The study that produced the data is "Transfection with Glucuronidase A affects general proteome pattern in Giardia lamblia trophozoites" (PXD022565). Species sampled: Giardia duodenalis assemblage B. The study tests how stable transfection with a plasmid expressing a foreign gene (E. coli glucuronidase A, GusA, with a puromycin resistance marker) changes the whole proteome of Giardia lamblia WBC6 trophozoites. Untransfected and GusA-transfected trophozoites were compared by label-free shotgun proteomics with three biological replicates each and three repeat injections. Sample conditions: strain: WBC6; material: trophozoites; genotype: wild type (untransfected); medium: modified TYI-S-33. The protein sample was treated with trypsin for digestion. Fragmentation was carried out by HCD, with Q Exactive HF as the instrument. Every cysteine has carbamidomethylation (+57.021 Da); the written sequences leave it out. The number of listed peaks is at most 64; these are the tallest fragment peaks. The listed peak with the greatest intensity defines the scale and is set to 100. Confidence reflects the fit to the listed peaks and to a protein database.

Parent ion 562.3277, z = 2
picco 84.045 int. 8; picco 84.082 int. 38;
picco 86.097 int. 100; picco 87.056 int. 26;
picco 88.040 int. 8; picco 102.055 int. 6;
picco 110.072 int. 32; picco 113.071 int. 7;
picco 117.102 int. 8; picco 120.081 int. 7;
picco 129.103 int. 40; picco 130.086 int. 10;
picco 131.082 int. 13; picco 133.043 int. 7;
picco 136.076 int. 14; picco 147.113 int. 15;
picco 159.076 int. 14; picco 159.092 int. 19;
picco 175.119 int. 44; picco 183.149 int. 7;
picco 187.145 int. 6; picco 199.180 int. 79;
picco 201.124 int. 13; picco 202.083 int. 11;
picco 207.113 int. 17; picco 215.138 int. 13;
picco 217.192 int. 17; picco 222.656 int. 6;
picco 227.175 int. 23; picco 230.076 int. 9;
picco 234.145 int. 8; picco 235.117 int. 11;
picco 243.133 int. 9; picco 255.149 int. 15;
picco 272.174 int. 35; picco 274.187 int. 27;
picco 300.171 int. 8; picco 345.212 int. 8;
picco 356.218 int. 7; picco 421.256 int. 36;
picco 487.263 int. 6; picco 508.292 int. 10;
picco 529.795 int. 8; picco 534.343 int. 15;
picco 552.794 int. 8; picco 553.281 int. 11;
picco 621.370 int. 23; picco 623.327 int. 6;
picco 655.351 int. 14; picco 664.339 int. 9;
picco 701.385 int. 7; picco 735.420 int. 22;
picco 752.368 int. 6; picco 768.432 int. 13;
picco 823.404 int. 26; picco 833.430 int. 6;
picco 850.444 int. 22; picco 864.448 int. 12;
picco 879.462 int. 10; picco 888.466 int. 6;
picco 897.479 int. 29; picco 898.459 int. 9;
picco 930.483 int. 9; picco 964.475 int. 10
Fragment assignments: 147.113 is y1 +K, 234.145 is y2 +S, 655.351 is y6, 768.432 is y7 +L, 897.479 is y8 +E, 227.175 is b2 +LI, 356.218 is b3 +E, 129.103 is y1-H2O, 130.086 is y1-NH3, 879.462 is y8-H2O, 199.180 is a2, 84.045 is imm. E-H2O, 84.082 is imm. K-NH3, 86.097 is imm. L/I, 87.056 is imm. N, 102.055 is imm. E, 110.072 is imm. H
Matches:
1) LIELGNHISK (prob. 99%)
Modified residues: none
Chemical formula: C50H86N14O15
Monoisotopic mass: 1122.6397 Da
Share of listed intensity explained: 42%
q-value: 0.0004
Stretches of unproven order: G5-I8